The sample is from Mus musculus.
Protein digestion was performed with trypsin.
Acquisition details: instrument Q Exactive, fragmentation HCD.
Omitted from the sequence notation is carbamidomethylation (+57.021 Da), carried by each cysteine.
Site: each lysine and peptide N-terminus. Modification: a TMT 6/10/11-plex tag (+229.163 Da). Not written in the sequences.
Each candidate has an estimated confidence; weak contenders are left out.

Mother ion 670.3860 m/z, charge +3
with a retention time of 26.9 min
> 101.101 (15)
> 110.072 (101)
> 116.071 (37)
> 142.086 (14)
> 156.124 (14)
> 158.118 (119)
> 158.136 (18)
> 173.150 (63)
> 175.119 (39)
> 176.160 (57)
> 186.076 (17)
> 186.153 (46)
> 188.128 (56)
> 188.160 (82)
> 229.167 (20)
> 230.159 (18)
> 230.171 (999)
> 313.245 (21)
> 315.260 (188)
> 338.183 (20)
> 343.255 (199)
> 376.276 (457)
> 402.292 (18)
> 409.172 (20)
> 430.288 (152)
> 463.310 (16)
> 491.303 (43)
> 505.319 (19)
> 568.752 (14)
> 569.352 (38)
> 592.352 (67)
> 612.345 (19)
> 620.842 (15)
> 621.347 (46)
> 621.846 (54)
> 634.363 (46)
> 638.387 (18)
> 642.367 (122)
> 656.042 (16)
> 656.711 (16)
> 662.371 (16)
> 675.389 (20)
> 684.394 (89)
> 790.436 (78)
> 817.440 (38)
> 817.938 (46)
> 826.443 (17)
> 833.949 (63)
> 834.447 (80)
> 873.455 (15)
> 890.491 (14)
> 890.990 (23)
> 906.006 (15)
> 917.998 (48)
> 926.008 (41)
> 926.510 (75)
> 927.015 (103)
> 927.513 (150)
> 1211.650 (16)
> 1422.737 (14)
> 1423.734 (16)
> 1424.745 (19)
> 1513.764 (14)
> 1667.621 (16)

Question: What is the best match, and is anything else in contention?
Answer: ISPDTETSKTDK
Confidence in the match: very strong
Close rivals: none

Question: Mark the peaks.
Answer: 230.171 intact tag; 315.260 a1; 343.255 b1; 376.276 y1; 402.292 a2; 430.288 b2; 491.303 y2; 569.352 y6++; 592.352 y3; 642.367 b4; 675.389 y8-H2O++; 684.394 y8++; 790.436 y10++; 817.440 b11++; 817.938 b11++ iso1; 833.949 y11++; 834.447 y11++ iso1

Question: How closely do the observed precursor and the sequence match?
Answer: The calculated m/z is 670.3838, so the error is +3.2 ppm.

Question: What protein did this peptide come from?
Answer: Trans-Golgi network integral membrane protein 1 (Tgoln1, Q62313), residues 181 to 192.

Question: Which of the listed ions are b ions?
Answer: b1, b2, b4 and b11.

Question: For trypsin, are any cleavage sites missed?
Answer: Yes; the enzyme missed 1, after K9.